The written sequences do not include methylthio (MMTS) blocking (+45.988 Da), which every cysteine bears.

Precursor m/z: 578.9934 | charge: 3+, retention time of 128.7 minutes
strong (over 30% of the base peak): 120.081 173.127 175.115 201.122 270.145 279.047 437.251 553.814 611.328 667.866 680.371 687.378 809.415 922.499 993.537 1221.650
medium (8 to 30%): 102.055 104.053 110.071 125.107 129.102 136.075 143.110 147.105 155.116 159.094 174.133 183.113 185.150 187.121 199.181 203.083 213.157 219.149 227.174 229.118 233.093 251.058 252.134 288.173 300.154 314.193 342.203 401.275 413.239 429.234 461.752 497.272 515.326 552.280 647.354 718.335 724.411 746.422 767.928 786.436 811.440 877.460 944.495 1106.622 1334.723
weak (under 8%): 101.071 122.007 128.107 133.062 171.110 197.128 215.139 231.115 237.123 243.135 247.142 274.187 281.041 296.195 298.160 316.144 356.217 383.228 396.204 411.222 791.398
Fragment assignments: 274.19 = y(2) | 437.25 = y(3) | 552.28 = y(4) | 680.37 = y(5) | 809.42 = y(6) | 922.50 = y(7) | 461.75 = y(7)^2+ | 993.54 = y(8) | 497.27 = y(8)^2+ | 1106.62 = y(9) | 553.81 = y(9)^2+ | 1221.65 = y(10) | 611.33 = y(10)^2+ | 1334.72 = y(11) | 667.87 = y(11)^2+ | 724.41 = y(12)^2+ | 767.93 = y(13)^2+ | 811.44 = y(14)^2+ | 201.12 = b(2) | 791.40 = y(6)-H2O | 396.20 = y(6)-H2O^2+ | 183.11 = b(2)-H2O | 270.15 = b(3)-H2O | 383.23 = b(4)-H2O | 173.13 = a(2) | 199.18 = internal-LL-CO | 215.14 = internal-LE-CO | 227.17 = internal-LL | 229.12 = internal-LD | 243.14 = internal-LE | 300.15 = internal-DLA | 342.20 = internal-LLD | 413.24 = internal-LDLA | 429.23 = internal-SLLD | 102.06 = E immonium | 136.08 = Y immonium
Interpretation: LSSLLDLALEKDYVR
How sure: 0.99
Mods: none
Formula: C78H131N19O25
Precursor mass error: +1.2 ppm
Share of listed intensity explained: 61%
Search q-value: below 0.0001
Order not shown by the fragments: V14-R15

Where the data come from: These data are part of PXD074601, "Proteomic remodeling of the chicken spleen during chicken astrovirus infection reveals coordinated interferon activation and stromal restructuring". Sample from Gallus gallus. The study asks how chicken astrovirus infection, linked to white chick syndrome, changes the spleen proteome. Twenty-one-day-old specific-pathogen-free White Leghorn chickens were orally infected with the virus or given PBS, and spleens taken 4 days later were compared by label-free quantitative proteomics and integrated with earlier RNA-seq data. The sample: strain: specific-pathogen-free White Leghorn; material: spleen; time: 4 days post-infection. Digestion: trypsin. The mass spectrometer was Q Exactive.